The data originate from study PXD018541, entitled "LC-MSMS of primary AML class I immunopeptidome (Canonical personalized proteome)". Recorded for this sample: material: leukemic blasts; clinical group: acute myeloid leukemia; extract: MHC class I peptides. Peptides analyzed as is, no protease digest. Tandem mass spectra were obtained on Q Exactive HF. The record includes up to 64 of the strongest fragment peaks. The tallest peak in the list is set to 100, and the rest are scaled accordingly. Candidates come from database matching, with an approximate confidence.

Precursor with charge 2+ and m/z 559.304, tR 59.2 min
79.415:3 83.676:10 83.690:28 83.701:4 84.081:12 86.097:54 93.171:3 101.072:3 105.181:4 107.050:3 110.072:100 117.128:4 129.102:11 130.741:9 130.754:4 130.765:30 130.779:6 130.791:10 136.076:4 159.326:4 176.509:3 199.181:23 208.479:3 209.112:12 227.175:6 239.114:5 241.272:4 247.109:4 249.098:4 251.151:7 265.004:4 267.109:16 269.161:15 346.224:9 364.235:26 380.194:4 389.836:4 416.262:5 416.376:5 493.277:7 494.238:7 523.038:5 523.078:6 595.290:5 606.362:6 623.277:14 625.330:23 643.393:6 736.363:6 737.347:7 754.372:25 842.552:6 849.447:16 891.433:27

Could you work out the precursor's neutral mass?
1116.593 Da, where the mass equals 2 times (m/z − 1.00728).

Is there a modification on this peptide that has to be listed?
None.

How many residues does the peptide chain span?
Residue count: 9.

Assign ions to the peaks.
269.161 → y2+ +HL
625.330 → y5+ +IEN
754.372 → y6+ +E
891.433 → y7+ +H
227.175 → b2+ +LL
364.235 → b3+ +H
493.277 → b4+ +E
606.362 → b5+ +I
849.447 → b7+ +EN
251.151 → y2-H2O+
494.238 → y4-H2O+
736.363 → y6-H2O+
737.347 → y6-NH3+
346.224 → b3-H2O+
199.181 → a2+
239.114 → int(HE-CO)
249.098 → int(HE-H2O)
267.109 → int(HE)
380.194 → int(LHE)
86.097 → Imm-L/I
110.072 → Imm-H

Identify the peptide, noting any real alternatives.
LLHEIENHL, very high, 99%

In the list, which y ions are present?
y2, y5, y6 and y7.

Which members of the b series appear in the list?
b2, b3, b4, b5 and b7.

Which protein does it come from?
Pleckstrin homology domain-containing family G member 1 (PLEKHG1, Q9ULL1), residues 258 to 266.